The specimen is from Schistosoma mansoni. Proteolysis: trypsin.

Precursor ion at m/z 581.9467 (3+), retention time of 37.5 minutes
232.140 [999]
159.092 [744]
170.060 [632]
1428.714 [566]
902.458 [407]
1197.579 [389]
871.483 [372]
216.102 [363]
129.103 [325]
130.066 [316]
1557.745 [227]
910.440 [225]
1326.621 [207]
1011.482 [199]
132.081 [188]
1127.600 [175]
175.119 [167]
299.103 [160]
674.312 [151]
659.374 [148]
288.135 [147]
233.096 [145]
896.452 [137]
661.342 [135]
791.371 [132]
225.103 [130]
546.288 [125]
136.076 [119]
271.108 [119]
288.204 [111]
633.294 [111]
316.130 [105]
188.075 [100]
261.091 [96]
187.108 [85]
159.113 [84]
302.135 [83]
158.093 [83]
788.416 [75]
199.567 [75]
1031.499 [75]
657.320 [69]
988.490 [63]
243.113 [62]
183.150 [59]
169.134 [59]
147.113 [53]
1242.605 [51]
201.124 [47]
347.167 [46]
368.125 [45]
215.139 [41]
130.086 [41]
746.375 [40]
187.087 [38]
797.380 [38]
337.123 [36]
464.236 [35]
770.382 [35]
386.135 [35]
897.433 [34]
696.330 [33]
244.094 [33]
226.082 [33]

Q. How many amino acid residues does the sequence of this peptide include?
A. The peptide has 15 residues.

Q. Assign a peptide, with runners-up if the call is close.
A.
1. WESVDVTPRPTEDGR: very high, 99%

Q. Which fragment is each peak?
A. {"158.093": "y1-NH3", "159.092": "immonium W", "175.119": "y1", "232.140": "y2", "288.135": "a2", "302.135": "int(SVD)", "316.130": "b2", "347.167": "y3", "464.236": "y8 2+", "674.312": "y6", "696.330": "int(PRPTED)", "770.382": "y14-H2O 2+", "910.440": "y8-NH3", "1011.482": "y9-NH3", "1242.605": "y11", "1428.714": "y13", "1557.745": "y14"}

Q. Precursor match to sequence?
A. A theoretical m/z of 581.9481 puts the error at -2.4 ppm.

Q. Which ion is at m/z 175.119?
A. The signal at m/z 175.119 is annotated y1: the last residue (R), charge 1+.